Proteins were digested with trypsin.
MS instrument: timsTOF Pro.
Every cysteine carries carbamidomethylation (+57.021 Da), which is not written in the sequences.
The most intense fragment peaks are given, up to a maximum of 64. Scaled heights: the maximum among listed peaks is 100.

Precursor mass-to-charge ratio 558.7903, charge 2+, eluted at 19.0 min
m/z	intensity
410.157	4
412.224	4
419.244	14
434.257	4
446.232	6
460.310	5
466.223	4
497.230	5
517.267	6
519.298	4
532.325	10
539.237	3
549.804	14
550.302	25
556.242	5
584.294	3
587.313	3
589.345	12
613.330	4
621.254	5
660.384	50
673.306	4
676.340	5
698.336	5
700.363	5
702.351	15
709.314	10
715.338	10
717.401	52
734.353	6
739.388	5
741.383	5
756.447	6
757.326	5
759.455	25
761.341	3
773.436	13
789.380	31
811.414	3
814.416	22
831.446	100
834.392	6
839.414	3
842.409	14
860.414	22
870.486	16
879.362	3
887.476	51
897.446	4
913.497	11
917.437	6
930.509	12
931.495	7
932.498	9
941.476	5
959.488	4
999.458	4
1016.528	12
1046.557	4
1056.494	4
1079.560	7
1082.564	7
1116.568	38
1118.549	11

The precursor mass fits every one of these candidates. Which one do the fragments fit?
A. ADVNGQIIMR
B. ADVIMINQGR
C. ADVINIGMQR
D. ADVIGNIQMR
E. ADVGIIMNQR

A, peptide ADVNGQIIMR.

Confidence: 99%
Interpreted peaks: y3 = 419.244; y4 = 532.325; y5 = 660.384; y6 = 717.401; y7 = 831.446; y8 = 930.509; b7 = 698.336; b8 = 811.414; y7-NH3 = 814.416; y8-NH3 = 913.497